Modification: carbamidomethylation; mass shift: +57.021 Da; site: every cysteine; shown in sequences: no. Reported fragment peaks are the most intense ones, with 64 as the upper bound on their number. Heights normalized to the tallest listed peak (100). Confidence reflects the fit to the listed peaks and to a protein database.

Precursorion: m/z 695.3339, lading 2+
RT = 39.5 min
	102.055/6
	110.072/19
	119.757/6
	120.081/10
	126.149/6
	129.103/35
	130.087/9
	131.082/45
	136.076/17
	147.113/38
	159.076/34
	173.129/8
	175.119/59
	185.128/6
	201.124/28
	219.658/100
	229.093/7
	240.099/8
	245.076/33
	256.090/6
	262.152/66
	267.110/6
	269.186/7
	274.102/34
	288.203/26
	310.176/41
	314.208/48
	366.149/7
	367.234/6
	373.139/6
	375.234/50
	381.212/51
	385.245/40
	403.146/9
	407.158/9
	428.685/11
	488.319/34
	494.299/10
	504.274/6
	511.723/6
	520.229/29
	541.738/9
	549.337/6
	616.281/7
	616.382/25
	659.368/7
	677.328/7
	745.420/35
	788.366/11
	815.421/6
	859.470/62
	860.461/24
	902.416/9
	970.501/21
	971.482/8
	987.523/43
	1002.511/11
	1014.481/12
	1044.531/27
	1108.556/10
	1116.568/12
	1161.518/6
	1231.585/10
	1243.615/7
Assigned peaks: 175.119 [y1 +R], 262.152 [y2 +S], 375.234 [y3 +L], 488.319 [y4 +L], 616.382 [y5 +Q], 745.420 [y6 +E], 859.470 [y7 +N], 987.523 [y8 +Q], 1116.568 [y9 +E], 1231.585 [y10 +D], 159.076 [b2 +SA], 274.102 [b3 +D], 403.146 [b4 +E], 970.501 [y8-17], 256.090 [b3-18], 131.082 [a2], 173.129 [int LS-28], 201.124 [int LS], 245.076 [int DE], 314.208 [int LLS], 102.055 [immonium E]
Candidates, best first:
1. SADEQNEQLLSR (0.99)
Chemical formula: C55H92N18O24
Monoisotopic mass: 1388.6532 Da
Explained intensity: 49%
Cleavages seen: 10 of 11
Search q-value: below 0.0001
Protein match: Ubiquitin conjugation factor E4 B (Ube4B, Q9VK44)
Residues: 200-211
Species: Drosophila melanogaster
Precursor neutral mass: 1388.653 Da

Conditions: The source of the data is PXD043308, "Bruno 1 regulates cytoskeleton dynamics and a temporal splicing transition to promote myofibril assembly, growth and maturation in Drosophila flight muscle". Sample: Drosophila melanogaster. Experimental condition: material: flight muscle. Peptides were produced with trypsin as the protease. Spectra from Q Exactive HF, fragmentation method HCD.